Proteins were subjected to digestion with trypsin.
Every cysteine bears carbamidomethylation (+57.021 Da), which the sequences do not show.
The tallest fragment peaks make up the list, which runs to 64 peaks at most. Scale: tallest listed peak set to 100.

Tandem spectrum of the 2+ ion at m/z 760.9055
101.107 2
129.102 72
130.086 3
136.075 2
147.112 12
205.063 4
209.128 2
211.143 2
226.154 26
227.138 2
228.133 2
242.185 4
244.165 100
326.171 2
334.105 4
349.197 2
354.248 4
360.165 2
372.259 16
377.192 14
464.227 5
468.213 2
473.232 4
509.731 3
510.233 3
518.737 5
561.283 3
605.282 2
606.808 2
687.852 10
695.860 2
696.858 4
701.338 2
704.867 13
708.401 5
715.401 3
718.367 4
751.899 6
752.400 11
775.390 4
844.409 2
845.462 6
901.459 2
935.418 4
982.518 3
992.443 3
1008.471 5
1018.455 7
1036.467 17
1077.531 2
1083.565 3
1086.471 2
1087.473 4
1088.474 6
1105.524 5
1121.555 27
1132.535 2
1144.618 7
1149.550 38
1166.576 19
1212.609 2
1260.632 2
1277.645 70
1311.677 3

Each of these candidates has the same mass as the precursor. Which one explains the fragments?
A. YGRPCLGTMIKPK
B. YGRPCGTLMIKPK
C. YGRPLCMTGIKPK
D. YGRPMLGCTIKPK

D (YGRPMLGCTIKPK).

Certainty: 0.99
Explained peaks: 147.112 -> y1 | 244.165 -> y2 | 372.259 -> y3 | 1144.618 -> y10 | 377.192 -> b3 | 605.282 -> b5 | 718.367 -> b6 | 775.390 -> b7 | 935.418 -> b8 | 468.213 -> b8^2+ | 1036.467 -> b9 | 518.737 -> b9^2+ | 1149.550 -> b10 | 1277.645 -> b11 | 687.852 -> b12^2+ | 129.102 -> y1-18 | 130.086 -> y1-17 | 226.154 -> y2-18 | 227.138 -> y2-17 | 354.248 -> y3-18 | 360.165 -> b3-17 | 701.338 -> b6-17 | 1018.455 -> b9-18 | 509.731 -> b9-18^2+ | 349.197 -> a3 | 1008.471 -> a9 | 1121.555 -> a10 | 751.899 -> prec-18^2+ | 242.185 -> int. IK | 101.107 -> imm K | 136.075 -> imm Y | 510.233 -> b9-18^2+ M+1 | 752.400 -> prec-18^2+ M+1